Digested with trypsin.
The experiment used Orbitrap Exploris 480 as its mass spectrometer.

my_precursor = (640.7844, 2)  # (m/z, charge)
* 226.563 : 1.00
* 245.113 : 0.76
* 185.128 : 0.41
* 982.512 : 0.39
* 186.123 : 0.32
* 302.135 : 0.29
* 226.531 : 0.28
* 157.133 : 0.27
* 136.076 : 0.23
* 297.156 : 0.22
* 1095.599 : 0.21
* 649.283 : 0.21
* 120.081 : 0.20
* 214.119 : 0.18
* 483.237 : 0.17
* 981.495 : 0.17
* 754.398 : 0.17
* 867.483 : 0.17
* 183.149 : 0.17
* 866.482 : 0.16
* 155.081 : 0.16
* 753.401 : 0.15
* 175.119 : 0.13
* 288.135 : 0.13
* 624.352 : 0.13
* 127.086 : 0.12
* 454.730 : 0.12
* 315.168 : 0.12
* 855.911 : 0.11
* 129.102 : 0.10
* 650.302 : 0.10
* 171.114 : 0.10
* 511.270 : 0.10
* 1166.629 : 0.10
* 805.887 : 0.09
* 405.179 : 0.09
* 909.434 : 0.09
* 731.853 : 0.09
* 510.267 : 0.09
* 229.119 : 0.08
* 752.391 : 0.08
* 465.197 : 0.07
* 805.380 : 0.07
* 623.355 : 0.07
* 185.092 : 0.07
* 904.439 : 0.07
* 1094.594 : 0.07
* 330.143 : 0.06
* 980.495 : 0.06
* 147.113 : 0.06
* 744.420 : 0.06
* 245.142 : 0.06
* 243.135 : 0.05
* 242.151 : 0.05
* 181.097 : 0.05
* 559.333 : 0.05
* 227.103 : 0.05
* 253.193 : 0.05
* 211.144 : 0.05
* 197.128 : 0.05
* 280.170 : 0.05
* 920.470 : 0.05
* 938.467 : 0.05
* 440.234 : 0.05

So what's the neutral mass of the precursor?
Neutral mass: 1279.554 Da; formula: (m/z − 1.00728) × 2.

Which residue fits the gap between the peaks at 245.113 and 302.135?
It works out to 57.022, which fits glycine (G) (residue mass 57.021).

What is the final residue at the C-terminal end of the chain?
That is glutamate (E).

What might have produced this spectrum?
NVTWMPSYGPE
Confidence: 0.99

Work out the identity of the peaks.
y(2) (245.113); a(2) (186.123); y(3) (302.135); imm Y (136.076); b(3)-H2O (297.156); y(6) (649.283); b(2) (214.119); b(4)-H2O (483.237); b(3) (315.168); PSYG internal (405.179); y(4) (465.197); y(2)-H2O (227.103)

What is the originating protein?
2-oxoacid:ferredoxin oxidoreductase subunit gamma (CBS1_01005, A0ABX5QPU9), residues 32 to 42.